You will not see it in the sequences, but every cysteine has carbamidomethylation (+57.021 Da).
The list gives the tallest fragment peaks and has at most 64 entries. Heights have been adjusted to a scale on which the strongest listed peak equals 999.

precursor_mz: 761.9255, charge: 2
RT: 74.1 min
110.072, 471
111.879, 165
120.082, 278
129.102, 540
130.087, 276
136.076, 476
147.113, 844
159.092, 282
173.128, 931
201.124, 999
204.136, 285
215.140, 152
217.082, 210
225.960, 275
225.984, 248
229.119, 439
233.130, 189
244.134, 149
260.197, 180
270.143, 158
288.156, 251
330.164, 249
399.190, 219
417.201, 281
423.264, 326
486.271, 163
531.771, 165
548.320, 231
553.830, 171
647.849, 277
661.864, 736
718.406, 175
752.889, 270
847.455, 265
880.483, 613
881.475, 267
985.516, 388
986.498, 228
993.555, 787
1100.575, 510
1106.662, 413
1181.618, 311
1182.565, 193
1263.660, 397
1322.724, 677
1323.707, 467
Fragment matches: 147.113 [y1] | 260.197 [y2] | 423.264 [y3] | 880.483 [y7] | 993.555 [y8] | 1106.662 [y9] | 553.830 [y9++] | 1322.724 [y11] | 661.864 [y11++] | 718.406 [y12++] | 201.124 [b2] | 288.156 [b3] | 417.201 [b4] | 1100.575 [b10] | 1263.660 [b11] | 129.102 [y1-H2O] | 130.087 [y1-NH3] | 270.143 [b3-H2O] | 399.190 [b4-H2O] | 173.128 [a2] | 217.082 [internal SE] | 229.119 [internal LD] | 136.076 [Y immonium]
Candidates, best first:
1. SLSELLDKVDYIK (0.99)
Formula: C69H115N15O23 | Mass error: +4.9 ppm | Explained intensity: 64% | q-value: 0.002 | Termini: one end was not made by the enzyme

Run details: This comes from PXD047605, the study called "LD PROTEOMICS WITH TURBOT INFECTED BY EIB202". The sample analysed here came from Scophthalmus maximus. Sample details: material: liver lipid droplets; time: 48 hours post-injection; treatment: PBS injection (control). Protein digestion was performed with trypsin. Instrument: Q Exactive HF; fragmentation: HCD.